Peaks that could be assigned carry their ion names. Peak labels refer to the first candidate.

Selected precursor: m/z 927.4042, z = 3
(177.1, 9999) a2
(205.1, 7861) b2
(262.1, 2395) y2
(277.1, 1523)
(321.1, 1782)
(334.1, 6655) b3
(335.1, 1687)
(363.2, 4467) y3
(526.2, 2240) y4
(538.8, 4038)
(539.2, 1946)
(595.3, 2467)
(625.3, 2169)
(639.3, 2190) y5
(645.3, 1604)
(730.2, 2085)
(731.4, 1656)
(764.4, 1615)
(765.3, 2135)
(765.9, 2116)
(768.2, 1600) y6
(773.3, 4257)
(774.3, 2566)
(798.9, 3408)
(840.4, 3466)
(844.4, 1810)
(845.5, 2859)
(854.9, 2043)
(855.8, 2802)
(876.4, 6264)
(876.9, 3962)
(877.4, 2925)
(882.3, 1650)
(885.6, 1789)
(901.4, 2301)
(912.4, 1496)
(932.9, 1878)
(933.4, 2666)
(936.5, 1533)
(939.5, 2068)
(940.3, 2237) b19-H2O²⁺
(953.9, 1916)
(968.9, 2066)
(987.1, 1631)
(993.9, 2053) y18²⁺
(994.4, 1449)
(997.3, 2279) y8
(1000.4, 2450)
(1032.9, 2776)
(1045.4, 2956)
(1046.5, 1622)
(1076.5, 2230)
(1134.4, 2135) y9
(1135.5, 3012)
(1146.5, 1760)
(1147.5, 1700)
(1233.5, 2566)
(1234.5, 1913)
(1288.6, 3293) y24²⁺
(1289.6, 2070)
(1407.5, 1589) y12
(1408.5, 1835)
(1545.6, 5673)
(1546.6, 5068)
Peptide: GFEIGSGFAGTTM[+15.9949]TGSEHNDELYTDK
Confidence: probable, 90%
Mods: oxidation on M13; Precursor error: -0.4 ppm; Matched intensity: 29%; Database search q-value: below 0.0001; Protein's organism: Trichodesmium erythraeum; Order taken from the database: G1-F2, I4-F8, A9-T14, G15-E17, N19-D20, D25-K26

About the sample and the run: Organism of origin: Trichodesmium erythraeum IMS101. Conditions of this sample: strain: IMS101. Digestion: trypsin. Spectra were acquired on Orbitrap Fusion. Fragments were measured at unit resolution, so match them within 0.5 m/z.